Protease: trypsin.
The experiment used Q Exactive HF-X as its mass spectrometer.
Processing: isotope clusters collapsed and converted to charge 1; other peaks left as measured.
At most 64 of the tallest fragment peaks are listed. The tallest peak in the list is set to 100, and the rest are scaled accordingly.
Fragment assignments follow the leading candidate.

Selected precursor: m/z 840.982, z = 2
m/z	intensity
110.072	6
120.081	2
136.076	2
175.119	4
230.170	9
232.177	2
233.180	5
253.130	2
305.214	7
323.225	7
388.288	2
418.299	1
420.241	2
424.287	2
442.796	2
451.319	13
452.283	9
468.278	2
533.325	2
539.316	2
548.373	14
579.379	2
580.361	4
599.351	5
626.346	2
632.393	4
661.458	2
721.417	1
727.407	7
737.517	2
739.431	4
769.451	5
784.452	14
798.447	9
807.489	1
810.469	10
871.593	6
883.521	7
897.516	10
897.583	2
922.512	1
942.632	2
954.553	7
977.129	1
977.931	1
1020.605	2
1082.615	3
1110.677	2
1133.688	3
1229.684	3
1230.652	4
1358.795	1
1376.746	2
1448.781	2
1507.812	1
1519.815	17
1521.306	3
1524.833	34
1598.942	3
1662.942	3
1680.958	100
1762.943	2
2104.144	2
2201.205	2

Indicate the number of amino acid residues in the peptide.
9 residues long.

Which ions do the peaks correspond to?
1680.958 → prec
784.452 → y4
451.319 → y1
897.516 → b5
798.447 → b4
452.283 → b1
305.214 → tag ion
727.407 → b3
883.521 → y5
599.351 → b2
580.361 → y2
1230.652 → b8
1229.684 → y8
1082.615 → y7
424.287 → a1
120.081 → imm(F)

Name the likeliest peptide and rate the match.
(tmtpro)-FFQAVGFEK(tmtpro)
Confidence: confident

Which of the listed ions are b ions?
b1, b2, b3, b4, b5 and b8.

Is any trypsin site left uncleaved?
Missed sites: 0.

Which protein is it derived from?
UBX domain-containing protein 6 (UBXN6, A0A9F2QZ20), residues 214 to 222.

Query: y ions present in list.
y1, y2, y4, y5, y7 and y8.